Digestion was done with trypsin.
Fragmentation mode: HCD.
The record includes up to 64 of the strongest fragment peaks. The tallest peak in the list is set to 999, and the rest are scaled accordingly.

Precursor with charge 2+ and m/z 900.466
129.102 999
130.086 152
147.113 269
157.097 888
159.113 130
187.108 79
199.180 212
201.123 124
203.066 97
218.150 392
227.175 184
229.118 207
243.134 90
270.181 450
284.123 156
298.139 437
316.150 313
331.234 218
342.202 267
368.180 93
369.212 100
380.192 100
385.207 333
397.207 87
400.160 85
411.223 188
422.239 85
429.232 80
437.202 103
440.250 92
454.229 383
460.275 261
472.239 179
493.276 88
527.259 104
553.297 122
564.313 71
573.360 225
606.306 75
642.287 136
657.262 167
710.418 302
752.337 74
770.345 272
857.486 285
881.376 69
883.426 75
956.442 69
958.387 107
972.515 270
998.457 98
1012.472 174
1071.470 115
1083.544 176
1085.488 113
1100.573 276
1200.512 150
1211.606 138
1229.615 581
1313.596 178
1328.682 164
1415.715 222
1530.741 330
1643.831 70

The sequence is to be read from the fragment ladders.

The neutral mass is 1798.917 Da for the 2+ precursor at m/z 900.466.

From the C-terminus, the y series, with water plus one proton (19.018) as its origin:
y1 147.113: +128.095 = K
y2 218.150: +71.037 = A
y3 331.234: +113.084 = L/I
y4 460.275: +129.041 = E
y5 573.360: +113.085 = L/I
y6 710.418: +137.058 = H
y7 857.486: +147.068 = F
y8 972.515: +115.029 = D
y9 1100.573: +128.058 = Q
y10 1229.615: +129.042 = E
y11 1328.682: +99.067 = V
y12 1415.715: +87.033 = S
y13 1530.741: +115.026 = D
y14 1643.831: +113.090 = L/I
Delta mass, final y ion to intact peptide (MH+): 156.09 = a gap that may be R, or G + V (this step gives no order)

b series, reading in from the N-terminus, initial value a proton (1.007):
b 157.097: +156.090 = a gap that may be R, or G + V (this step gives no order)
b 270.181: +113.084 = L/I
b 385.207: +115.026 = D
b 472.239: +87.032 = S

Combined: <gap 156.090>LDSVEQDFHLELAK. These steps give only the mass of each gap. Mass does not tell L from I, so L stands for either.

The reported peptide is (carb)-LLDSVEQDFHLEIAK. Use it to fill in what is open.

The gap of 156.090 is (carb)-L, calculated 156.090.
The peptide's calculated mass is 1798.910 Da.

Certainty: confident, 99%
Annotated peaks: 147.113 y1; 218.150 y2; 331.234 y3; 460.275 y4; 573.360 y5; 710.418 y6; 857.486 y7; 972.515 y8; 1100.573 y9; 1229.615 y10; 1328.682 y11; 1415.715 y12; 1530.741 y13; 1643.831 y14; 157.097 b1; 270.181 b2; 385.207 b3; 472.239 b4; 130.086 y1-NH3; 201.123 y2-NH3; 1083.544 y9-NH3; 1211.606 y10-H2O; 606.306 y10-H2O++; 454.229 b4-H2O; 553.297 b5-H2O; 129.102 a1; 159.113 internal-SV-CO; 187.108 internal-SV; 203.066 internal-DS; 229.118 internal-LD; 243.134 internal-LE; 298.139 internal-LDS-H2O; 316.150 internal-LDS; 380.192 internal-HLE; 400.160 internal-DFH; 493.276 internal-HLEI; 527.259 internal-FHLE